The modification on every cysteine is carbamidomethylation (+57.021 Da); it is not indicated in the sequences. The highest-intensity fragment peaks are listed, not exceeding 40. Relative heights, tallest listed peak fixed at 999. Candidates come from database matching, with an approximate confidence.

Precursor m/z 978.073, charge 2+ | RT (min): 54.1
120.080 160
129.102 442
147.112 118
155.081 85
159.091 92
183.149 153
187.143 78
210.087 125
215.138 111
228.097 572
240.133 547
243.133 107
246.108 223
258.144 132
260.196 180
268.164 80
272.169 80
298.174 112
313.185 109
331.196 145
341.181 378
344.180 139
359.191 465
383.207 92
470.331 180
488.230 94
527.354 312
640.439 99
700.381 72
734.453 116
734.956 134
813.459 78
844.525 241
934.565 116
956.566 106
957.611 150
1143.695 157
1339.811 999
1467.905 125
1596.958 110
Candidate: (carb)-TTIEKPVWLGFLGPIIK
Confidence in the match: 0.99
Elemental formula: C95H151N21O23 | Bonds covered: 12 of 16 | Source protein: Ceruloplasmin (CP, P00450)
Peak assignments: {"120.080": "F immonium", "129.102": "y1-H2O", "147.112": "y1", "155.081": "int. GP", "159.091": "W immonium", "187.143": "int. TI-CO", "215.138": "int. TI", "228.097": "b2-H2O", "240.133": "int. EK-H2O", "243.133": "int. IE", "246.108": "b2", "258.144": "int. EK", "260.196": "y2", "268.164": "int. LGP", "331.196": "a3", "341.181": "b3-H2O", "344.180": "int. TIE", "359.191": "b3", "383.207": "int. PVW", "470.331": "y4", "488.230": "b4", "527.354": "y5", "640.439": "y6", "700.381": "int. PVWLGF", "734.453": "y13^2", "734.956": "y13^2+i", "844.525": "y8", "957.611": "y9", "1143.695": "y10", "1339.811": "y12", "1467.905": "y13", "1596.958": "y14"}

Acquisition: Organism(s): Homo sapiens. Conditions of this sample: material: urine; clinical group: healthy; extract: protein fraction (ultrafiltration retentate, digested); fraction: fraction 3-5; method: LC-MS/MS, Q Exactive. MS/MS fragmentation: HCD.